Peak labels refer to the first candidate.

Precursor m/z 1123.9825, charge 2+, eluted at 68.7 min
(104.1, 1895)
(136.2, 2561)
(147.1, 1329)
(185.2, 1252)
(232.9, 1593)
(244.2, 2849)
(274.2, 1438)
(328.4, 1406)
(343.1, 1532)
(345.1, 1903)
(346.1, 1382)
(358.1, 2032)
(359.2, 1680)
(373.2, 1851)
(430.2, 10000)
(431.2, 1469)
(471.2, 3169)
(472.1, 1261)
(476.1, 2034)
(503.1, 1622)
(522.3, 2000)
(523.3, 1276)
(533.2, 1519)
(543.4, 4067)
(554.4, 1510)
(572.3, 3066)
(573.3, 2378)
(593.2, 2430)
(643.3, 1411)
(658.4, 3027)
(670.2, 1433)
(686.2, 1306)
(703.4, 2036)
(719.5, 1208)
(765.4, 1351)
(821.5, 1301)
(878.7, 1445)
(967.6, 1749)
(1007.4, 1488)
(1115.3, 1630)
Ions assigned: y1 (147.1) | y3 (373.2) | y4 (430.2) | y5 (543.4) | y6 (658.4) | y7 (821.5) | y9 (1007.4) | b2 (232.9) | b4 (476.1) | b6 (703.4) | b5-H2O (572.3) | b6-NH3 (686.2) | immonium Y (136.2) | y4 isotope (431.2)
Suggested sequence: MTNENLDMYQDAYDIGPEK - almost certain, 99%
Mods: none
Formula: C95H143N23O36S2
Error: -0.1 ppm
Explained intensity: 45%
Backbone bonds with an ion: 10 of 18
Precursor neutral mass: 2245.950 Da
Peptide ends: one end was not made by the enzyme
Stretches of unproven order: M1-T2, N3-E4, N5-L6, D7-Q10, D11-A12, P17-E18

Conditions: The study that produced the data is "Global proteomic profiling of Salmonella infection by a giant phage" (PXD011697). Organism of origin: Salmonella phage SPN3US. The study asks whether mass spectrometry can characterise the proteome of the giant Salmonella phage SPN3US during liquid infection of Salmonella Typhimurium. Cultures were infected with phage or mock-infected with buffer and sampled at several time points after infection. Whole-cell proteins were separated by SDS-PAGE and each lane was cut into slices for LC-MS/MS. Conditions of this sample: material: cells; medium: M9CA medium with glucose. Digestion enzyme: trypsin. Mass spectrometer used: Orbitrap Fusion Lumos. Fragment tolerance: 0.5 m/z.